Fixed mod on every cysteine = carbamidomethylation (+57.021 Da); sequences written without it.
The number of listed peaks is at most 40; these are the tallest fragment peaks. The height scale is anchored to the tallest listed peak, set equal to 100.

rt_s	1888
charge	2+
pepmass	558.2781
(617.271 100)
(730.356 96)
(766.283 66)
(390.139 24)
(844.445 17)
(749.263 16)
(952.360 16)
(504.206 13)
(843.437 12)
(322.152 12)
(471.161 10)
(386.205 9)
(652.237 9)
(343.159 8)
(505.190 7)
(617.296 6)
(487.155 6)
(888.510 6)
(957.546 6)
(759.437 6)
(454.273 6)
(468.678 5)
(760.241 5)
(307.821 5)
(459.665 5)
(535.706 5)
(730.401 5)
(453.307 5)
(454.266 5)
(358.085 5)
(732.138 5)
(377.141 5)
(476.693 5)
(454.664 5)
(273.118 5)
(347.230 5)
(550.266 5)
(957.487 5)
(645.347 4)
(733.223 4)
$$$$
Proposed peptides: {"ASNLLLNY[+79.9663]K": "confident, 99%"}
PTMs: phosphorylation on Y8
Elemental formula: C47H79N12O17P
Mass error: -0.7 ppm
Explained intensity: 47%
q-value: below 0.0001
Species: Homo sapiens
Measured neutral mass: 1114.542 Da
Annotated peaks: 273.118 = b3, 386.205 = b4, 390.139 = y2, 487.155 = y3-17, 617.271 = y4, 730.356 = y5, 843.437 = y6, 957.487 = y7

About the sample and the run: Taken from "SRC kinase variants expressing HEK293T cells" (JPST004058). Biological source: Homo sapiens. Sample conditions: strain: HEK293T; material: cell lysate; extract: TiO2 phosphopeptide enrichment. The enzyme used for digestion was trypsin.